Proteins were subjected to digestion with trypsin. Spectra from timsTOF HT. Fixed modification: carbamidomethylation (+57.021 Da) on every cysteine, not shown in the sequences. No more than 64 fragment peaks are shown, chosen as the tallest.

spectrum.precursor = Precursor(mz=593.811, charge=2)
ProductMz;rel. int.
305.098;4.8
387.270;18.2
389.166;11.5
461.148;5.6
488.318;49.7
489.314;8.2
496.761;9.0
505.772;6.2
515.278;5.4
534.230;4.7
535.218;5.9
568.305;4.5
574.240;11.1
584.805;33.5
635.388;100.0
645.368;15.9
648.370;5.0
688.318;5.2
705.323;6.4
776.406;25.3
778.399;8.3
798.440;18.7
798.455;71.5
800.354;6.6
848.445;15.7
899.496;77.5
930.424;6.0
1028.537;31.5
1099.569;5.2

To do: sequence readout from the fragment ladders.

With m/z 593.811 and charge 2+, the precursor has a neutral mass of 1185.607 Da.

y series (read from the C-terminus; start 19.018, water plus a proton):
y 387.270: +368.252 = a gap, not read here
y 488.318: +101.048 = T
y 635.388: +147.070 = F
y 798.455: +163.067 = Y
y 899.496: +101.041 = T
y 1028.537: +129.041 = E
y 1099.569: +71.032 = A
Spacing between the final y ion and MH+: 87.05 = S

b ladder, starting at 1.007 for a proton, read from the N-terminus:
b 389.166: +388.159 = a gap, not read here
b 800.354: +411.188 = a gap, not read here
Remaining mass between the last b ion and MH+ - H2O: 368.25 = a gap, not read here

Sequence with mass gaps: SAETYFT(368.252 Da).

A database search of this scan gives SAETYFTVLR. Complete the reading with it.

368.252: VLR, 368.254 by calculation
Total: 1185.603 Da calculated, 1185.607 Da from the precursor.

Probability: 99%
Peak assignments: 387.270 [y3], 488.318 [y4], 635.388 [y5], 798.455 [y6], 899.496 [y7], 1028.537 [y8], 1099.569 [y9], 389.166 [b4], 800.354 [b7], 505.772 [y8-H2O(2+)], 584.805 [precursor-H2O(2+)]